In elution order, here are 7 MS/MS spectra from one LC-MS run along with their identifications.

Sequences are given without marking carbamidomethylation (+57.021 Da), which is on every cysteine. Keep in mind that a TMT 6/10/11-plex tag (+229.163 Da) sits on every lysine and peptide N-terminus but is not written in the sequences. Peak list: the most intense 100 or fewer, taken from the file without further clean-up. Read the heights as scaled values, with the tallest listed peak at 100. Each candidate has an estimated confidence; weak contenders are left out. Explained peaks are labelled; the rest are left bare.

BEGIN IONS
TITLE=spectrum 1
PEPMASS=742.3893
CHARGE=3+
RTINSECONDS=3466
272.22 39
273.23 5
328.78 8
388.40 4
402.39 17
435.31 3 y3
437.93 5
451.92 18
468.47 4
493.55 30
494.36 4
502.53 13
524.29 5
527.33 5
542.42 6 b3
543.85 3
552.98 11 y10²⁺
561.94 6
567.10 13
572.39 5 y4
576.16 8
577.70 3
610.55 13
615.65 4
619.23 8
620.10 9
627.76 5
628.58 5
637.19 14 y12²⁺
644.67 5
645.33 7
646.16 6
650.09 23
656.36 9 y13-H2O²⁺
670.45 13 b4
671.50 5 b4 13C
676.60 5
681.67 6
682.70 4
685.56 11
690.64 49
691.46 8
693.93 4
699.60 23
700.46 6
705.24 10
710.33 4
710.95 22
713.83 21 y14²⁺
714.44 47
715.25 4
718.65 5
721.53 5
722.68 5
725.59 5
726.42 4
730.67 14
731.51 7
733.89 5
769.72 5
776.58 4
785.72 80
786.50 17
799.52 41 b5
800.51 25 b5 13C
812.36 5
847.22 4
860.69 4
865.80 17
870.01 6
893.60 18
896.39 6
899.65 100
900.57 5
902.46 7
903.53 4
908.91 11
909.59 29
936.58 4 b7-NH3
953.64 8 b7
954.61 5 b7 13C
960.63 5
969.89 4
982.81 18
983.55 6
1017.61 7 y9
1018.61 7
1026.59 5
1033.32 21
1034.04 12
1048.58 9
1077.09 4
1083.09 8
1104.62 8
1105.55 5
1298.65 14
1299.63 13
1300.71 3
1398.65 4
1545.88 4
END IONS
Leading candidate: AQLQEPGPASGTESAHFLR 99%
Explained intensity: 15%; Bond coverage: 8 of 18; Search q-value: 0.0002; Source protein: Enkurin domain-containing protein 1 (ENKD1, Q9H0I2); Order not shown by the fragments: A1-L3, P6-G7, P8-A9, G11-A15, F17-R19

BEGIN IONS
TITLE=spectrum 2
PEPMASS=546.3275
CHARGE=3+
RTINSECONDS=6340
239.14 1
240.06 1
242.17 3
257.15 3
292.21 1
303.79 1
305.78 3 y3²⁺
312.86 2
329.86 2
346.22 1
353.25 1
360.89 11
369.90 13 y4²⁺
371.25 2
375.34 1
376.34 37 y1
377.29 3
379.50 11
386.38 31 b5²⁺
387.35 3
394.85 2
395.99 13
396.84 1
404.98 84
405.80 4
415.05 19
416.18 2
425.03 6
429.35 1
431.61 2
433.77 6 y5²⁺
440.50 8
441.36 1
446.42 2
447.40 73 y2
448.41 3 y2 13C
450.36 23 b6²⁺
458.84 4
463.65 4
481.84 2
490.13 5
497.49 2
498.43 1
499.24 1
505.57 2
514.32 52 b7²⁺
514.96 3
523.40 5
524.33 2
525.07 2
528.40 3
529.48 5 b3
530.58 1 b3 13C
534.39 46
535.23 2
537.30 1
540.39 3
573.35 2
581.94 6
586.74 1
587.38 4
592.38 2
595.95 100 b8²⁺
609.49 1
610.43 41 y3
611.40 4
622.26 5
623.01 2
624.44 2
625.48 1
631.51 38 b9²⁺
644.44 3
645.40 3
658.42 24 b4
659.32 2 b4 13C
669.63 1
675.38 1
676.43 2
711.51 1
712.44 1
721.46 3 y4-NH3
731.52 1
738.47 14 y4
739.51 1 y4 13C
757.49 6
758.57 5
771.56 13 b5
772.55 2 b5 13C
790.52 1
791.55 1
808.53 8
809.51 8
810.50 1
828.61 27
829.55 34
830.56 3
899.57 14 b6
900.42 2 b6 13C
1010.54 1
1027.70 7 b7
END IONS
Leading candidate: SVIELQQYAK 99%
Explained intensity: 55%; Bond coverage: 7 of 9; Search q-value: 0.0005; Source protein: Microprocessor complex subunit DGCR8 (DGCR8, Q8WYQ5); Order not shown by the fragments: S1-I3

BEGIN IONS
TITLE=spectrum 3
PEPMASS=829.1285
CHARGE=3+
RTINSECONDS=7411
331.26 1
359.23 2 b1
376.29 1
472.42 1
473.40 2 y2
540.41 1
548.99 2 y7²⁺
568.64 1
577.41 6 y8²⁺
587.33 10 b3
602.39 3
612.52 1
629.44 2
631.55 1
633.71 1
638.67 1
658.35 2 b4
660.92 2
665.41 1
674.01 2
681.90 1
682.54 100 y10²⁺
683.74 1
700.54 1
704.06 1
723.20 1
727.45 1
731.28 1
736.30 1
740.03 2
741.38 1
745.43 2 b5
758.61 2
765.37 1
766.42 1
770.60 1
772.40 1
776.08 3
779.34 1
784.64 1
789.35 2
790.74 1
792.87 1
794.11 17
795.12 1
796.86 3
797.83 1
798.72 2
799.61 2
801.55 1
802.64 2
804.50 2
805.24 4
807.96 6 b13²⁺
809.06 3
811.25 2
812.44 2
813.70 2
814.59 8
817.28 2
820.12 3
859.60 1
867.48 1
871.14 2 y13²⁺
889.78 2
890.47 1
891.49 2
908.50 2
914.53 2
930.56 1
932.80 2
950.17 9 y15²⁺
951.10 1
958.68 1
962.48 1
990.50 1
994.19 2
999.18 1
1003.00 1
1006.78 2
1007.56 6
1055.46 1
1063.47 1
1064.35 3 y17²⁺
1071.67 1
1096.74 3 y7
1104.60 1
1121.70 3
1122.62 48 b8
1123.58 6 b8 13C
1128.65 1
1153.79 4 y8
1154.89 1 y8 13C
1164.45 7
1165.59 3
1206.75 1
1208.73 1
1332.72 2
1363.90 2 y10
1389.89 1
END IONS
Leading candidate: EIDASYVDPLGPQIERPK 99%
Explained intensity: 58%; Bond coverage: 9 of 17; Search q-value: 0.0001; Source protein: Intraflagellar transport protein 88 homolog (IFT88, Q13099); Order not shown by the fragments: I2-D3, Y6-D8, P9-L10, P12-Q13, I14-R16, P17-K18

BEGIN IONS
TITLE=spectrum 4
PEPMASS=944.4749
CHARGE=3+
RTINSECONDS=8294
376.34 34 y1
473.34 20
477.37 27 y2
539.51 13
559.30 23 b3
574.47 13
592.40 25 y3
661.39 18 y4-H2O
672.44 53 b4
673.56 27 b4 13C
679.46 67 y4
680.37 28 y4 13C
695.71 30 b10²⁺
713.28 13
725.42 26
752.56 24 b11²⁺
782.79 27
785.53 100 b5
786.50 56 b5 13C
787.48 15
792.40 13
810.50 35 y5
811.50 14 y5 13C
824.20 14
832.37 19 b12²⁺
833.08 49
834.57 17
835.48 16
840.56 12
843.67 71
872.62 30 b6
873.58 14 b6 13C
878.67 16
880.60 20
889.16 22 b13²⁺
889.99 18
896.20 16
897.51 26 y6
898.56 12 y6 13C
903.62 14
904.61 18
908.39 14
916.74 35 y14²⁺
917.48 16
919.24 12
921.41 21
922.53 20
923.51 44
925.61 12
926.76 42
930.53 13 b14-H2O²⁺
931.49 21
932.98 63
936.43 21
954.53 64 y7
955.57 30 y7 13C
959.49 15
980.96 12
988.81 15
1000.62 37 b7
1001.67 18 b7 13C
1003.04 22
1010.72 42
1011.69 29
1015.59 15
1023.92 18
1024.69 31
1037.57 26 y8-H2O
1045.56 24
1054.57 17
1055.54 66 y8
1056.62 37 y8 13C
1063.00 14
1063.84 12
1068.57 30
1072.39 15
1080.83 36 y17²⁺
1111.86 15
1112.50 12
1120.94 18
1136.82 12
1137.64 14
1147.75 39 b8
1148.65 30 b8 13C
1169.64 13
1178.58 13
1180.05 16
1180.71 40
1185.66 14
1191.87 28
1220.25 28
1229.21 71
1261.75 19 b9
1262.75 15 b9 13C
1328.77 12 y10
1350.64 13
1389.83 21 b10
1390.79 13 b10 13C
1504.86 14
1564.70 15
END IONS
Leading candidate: NSQILSQFNQNCITGSMSDTK 99%
Explained intensity: 47%; Bond coverage: 18 of 20; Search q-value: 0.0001; Source protein: Ewing's tumor-associated antigen 1 (ETAA1, Q9NY74); Order not shown by the fragments: N1-Q3

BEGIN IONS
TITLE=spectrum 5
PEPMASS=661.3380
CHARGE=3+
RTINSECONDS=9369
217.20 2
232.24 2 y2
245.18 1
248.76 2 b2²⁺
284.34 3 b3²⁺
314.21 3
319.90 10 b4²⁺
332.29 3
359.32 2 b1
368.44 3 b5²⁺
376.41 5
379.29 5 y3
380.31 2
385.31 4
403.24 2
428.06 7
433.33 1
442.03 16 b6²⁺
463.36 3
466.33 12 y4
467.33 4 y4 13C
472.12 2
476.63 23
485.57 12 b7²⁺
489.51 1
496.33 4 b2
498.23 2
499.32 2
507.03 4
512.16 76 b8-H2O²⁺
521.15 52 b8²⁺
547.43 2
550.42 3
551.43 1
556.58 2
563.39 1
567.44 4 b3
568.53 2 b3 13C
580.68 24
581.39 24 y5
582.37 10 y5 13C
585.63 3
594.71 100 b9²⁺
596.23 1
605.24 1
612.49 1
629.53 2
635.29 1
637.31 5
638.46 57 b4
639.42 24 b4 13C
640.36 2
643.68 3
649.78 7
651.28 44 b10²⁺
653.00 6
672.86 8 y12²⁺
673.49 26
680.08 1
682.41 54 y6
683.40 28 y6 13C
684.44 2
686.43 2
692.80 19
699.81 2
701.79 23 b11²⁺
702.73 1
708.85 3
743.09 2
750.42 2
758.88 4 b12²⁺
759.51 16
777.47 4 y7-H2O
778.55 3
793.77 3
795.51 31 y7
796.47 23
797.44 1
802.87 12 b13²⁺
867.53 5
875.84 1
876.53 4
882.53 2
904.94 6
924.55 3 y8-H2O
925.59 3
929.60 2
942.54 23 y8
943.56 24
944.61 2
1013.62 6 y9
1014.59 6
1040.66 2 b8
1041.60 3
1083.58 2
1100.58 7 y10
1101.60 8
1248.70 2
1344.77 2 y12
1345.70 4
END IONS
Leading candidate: EHAAPFSAFLTDSFGR 99%
Explained intensity: 68%; Bond coverage: 14 of 15; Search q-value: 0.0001; Source protein: Molybdenum cofactor biosynthesis protein 1 (MOCS1, Q9NZB8); Order not shown by the fragments: G15-R16

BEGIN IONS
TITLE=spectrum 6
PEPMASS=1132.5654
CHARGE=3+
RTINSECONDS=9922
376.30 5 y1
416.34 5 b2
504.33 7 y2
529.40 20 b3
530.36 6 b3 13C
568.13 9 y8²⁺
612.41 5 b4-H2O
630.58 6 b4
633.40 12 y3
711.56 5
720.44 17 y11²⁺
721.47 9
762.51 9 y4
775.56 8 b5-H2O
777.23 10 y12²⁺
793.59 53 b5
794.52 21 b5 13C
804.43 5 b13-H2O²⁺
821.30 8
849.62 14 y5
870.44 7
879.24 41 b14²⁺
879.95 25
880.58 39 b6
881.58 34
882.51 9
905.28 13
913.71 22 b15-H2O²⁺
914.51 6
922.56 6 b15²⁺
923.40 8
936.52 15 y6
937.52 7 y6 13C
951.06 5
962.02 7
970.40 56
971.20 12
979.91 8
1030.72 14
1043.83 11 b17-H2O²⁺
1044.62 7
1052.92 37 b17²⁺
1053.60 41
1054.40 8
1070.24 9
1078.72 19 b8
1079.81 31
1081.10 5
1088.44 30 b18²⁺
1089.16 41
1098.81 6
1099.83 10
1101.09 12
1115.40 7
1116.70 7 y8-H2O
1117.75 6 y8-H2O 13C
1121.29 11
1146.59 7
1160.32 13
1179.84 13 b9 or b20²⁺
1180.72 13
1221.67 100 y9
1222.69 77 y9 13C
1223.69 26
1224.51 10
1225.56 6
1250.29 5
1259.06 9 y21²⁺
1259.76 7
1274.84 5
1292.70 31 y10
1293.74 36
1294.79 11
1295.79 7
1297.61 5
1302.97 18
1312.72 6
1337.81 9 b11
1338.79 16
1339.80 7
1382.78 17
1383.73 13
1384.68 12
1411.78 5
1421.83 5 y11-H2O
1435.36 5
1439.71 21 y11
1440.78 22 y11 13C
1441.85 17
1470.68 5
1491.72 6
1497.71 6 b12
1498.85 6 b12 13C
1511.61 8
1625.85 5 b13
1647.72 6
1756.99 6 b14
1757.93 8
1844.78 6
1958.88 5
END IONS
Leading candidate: SVITYSPTTGTCQMSLFASPTSSEEQK 99%
Explained intensity: 51%; Bond coverage: 21 of 26; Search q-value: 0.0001; Source protein: Centromere protein R (ITGB3BP, Q13352); Order not shown by the fragments: S1-V2, P7-T8, T9-T11, P20-T21

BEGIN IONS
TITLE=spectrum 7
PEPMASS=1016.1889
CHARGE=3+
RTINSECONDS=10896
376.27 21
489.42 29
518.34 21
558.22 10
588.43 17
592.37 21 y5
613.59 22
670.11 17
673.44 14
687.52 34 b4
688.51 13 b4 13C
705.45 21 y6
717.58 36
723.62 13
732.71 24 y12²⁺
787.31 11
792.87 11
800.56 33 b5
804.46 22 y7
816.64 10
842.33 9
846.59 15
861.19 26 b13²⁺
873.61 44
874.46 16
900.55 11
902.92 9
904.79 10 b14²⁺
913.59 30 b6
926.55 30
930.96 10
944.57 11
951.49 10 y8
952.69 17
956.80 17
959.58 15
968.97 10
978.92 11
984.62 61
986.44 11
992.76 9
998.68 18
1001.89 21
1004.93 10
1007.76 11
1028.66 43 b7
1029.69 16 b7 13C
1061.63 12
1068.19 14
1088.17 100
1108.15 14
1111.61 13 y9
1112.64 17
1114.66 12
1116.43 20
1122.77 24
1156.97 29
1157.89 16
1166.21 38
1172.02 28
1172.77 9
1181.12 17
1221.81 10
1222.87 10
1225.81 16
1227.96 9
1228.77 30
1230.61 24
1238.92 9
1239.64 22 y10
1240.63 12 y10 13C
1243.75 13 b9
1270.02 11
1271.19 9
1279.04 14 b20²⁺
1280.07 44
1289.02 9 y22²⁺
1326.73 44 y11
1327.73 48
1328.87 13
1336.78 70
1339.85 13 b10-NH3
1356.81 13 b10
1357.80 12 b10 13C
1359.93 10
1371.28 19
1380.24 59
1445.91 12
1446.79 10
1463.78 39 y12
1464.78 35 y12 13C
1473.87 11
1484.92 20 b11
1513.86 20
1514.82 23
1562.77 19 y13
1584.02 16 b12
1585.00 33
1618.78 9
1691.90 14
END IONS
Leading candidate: QITDLLDQSIQVHSQCFVITSDNR 99%
Explained intensity: 29%; Bond coverage: 17 of 23; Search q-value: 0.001; Source protein: Lipopolysaccharide-responsive and beige-like anchor protein (LRBA, P50851); Order not shown by the fragments: Q1-I2, T3-D4, Q8-S9, S21-R24

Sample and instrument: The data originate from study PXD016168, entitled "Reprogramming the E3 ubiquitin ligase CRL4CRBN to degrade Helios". Sample origin: Homo sapiens. Experimental condition: run type: fraction series; strain: Jurkat; material: cells; health: T-cell acute lymphoblastic leukemia cell line; time: 4 hours; tmt channels: vehicle (DMSO) x3, ALV1 1 µM, ALV2 1 µM; fraction: 11. Digest: trypsin. Which instrument and fragmentation? Orbitrap Fusion Lumos and CID. The fragment scans are low resolution (about ±0.5 m/z).